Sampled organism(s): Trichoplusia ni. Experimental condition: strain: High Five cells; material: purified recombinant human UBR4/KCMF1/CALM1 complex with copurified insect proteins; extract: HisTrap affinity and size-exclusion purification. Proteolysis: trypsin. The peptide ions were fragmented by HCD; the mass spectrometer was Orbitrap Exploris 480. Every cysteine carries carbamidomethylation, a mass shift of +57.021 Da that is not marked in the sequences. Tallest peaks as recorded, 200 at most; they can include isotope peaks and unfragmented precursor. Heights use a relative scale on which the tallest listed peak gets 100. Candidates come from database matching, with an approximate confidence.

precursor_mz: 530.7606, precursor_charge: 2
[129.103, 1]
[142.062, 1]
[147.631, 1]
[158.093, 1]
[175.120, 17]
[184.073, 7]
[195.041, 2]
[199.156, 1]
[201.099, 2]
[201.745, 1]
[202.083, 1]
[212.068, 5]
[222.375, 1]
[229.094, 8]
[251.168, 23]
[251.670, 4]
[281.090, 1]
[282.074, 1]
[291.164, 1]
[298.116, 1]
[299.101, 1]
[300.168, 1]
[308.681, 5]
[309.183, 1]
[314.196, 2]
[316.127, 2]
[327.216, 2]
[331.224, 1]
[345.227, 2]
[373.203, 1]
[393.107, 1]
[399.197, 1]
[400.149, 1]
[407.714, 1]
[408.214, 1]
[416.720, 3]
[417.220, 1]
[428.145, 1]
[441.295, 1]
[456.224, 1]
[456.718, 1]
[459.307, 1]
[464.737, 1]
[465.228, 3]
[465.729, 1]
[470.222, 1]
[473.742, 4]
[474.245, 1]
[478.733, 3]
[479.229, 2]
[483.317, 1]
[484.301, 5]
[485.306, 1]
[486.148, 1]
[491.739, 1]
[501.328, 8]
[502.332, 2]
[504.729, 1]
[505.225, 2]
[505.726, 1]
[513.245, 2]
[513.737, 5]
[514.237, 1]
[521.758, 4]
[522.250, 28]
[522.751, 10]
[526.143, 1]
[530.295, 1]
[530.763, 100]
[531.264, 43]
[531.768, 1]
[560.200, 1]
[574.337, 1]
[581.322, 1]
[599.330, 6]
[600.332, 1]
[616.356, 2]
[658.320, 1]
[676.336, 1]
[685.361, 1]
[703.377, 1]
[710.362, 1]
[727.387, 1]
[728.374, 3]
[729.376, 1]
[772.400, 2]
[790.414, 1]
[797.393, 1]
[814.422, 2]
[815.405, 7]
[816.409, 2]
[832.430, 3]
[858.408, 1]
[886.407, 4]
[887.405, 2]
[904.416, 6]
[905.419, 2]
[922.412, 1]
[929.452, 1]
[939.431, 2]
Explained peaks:
y1-NH3	158.093
y1	175.120
NS-H2O internal	184.073
a2	201.099
NS internal	202.083
b2-NH3	212.068
b2	229.094
y4(2+)	251.168
y4(2+)+i	251.670
b3-H2O	298.116
b3-NH3	299.101
y5-NH3(2+)	300.168
y5(2+)	308.681
y5(2+)+i	309.183
y2-NH3	314.196
b3	316.127
GIR internal	327.216
y2	331.224
y6(2+)	373.203
y7-H2O(2+)	407.714
y7(2+)	416.720
y7(2+)+i	417.220
b4-NH3	428.145
y8-H2O(2+)	464.737
y8-NH3(2+)	465.228
y8-NH3(2+)+i	465.729
y8(2+)	473.742
y8(2+)+i	474.245
y4-H2O	483.317
y4-NH3	484.301
y4-NH3+i	485.306
y4	501.328
y4+i	502.332
precursor-H2O(2+)	521.758
precursor-NH3(2+)	522.250
precursor-NH3(2+)+i	522.751
precursor(2+)	530.763
precursor(2+)+i	531.264
precursor(2+)+2i	531.768
b5	560.200
y5-NH3	599.330
y5-NH3+i	600.332
y5	616.356
y6-H2O	727.387
y6-NH3	728.374
y6-NH3+i	729.376
y7-H2O	814.422
y7-NH3	815.405
y7-NH3+i	816.409
y7	832.430
a8	858.408
b8	886.407
b8+i	887.405
y8-NH3	929.452
Call: NNSEDGIRR (99%)
PTMs: none
Theoretical neutral mass: 1059.5057 Da
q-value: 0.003
Source protein: RE1-silencing transcription factor-like isoform X4 (LOC113493546, A0A7E5VGK3)
Position in protein: 758-766
Organism: Trichoplusia ni